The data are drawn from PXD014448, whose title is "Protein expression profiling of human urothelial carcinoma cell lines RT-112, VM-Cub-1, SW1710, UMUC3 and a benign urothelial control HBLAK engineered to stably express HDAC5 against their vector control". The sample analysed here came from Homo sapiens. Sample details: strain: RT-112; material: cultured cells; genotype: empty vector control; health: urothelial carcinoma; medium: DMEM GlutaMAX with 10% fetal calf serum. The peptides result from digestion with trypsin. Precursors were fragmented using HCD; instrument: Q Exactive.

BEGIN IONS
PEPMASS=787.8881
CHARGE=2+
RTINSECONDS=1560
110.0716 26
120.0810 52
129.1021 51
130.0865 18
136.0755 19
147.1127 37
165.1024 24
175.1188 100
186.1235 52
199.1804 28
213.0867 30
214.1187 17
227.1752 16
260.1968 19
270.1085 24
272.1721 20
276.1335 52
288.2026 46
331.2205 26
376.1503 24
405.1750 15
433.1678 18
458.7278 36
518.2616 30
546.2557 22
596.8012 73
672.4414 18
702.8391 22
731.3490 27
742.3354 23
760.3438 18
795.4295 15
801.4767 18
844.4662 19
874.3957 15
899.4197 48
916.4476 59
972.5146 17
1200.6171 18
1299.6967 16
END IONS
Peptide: IGPDYIPTEEERR, probable
Chemical formula: C68H107N19O24
Theoretical neutral mass: 1573.7736 Da
Mass error: -7.6 ppm
Bond coverage: 7 of 12
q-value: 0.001
Taxon: Homo sapiens
Neutral mass: 1573.762 Da
Termini: one end was not made by the enzyme
Peak labels:
175.1188	y1
331.2205	y2
916.4476	y7
458.7278	y7(2+)
596.8012	y9(2+)
702.8391	y11(2+)
731.3490	y12(2+)
546.2557	b5
899.4197	y7-NH3
518.2616	a5
270.1085	internal-GPD
376.1503	internal-PDY
742.3354	internal-PTEEER
136.0755	imm Y